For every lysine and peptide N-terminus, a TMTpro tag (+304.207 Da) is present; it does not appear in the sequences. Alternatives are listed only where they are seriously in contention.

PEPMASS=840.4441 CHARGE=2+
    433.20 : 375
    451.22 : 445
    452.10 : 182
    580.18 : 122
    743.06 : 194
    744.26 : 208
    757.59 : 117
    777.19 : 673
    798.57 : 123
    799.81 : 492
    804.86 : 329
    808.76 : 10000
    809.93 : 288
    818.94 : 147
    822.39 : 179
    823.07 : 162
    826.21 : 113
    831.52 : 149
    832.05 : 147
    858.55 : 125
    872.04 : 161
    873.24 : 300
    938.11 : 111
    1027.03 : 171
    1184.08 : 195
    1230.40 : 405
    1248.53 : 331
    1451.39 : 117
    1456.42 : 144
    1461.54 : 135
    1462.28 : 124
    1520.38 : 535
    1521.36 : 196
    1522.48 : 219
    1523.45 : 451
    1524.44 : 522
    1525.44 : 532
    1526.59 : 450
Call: QLM[+15.9949]DEYEK
Chance of being right: 90%
Calculated monoisotopic mass: 1678.8733 Da
Backbone bonds with an ion: 2 of 7
Order not shown by the fragments: Q1-D4, E5-E7
Identified fragments: 451.22 (y1 +K) | 808.76 (b4) | 1230.40 (y7-NH3) | 452.10 (y1 13C) | 809.93 (b4 13C)

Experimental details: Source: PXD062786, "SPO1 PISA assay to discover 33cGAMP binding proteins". Sample organism: Bacillus phage SPO1. Experimental condition: material: phage-infected cell lysate; extract: soluble protein after heat treatment (PISA); multiplexed conditions: buffer control, 3′3′-cGAMP 200 µM, 3′3′-cGG 200 µM; heat gradient 48–58 °C. The protease here was trypsin. The instrument was Orbitrap Eclipse, and the fragmentation method was CID. Fragment m/z values are accurate only to about 0.5.